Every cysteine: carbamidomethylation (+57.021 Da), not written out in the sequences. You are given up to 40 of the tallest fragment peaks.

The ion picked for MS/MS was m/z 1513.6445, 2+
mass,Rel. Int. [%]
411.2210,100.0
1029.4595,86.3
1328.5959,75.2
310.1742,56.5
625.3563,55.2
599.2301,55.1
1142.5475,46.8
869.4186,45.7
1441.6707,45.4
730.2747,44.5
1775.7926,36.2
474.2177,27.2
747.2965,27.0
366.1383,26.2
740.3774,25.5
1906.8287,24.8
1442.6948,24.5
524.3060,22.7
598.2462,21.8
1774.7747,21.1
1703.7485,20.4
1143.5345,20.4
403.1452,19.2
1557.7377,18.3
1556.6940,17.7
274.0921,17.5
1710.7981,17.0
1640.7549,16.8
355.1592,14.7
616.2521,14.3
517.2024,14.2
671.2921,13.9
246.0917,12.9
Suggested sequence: TEDGVNMCTLMAM[Oxidation]DLGELCEDTITYK, probability 50% or TEDGVNMCTLMAM[Oxidation]DLGELCEDTLTYK, probability 50%
Mass alone cannot separate the I and L versions.
Precursor neutral mass: 3025.274 Da
What each peak is, taking the likeliest candidate: 310.1742 y2; 411.2210 y3; 524.3060 y4; 625.3563 y5; 740.3774 y6; 869.4186 y7; 1029.4595 y8; 1142.5475 y9; 1328.5959 y11; 1441.6707 y12; 1556.6940 y13; 1703.7485 y14; 1774.7747 y15; 403.1452 b4; 616.2521 b6; 747.2965 b7; 598.2462 b6-H2O; 599.2301 b6-NH3; 730.2747 b7-NH3; 1775.7926 y15 isotope

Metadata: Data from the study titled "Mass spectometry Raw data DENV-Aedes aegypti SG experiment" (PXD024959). The study's record names Aedes aegypti and Dengue virus. Digest: trypsin.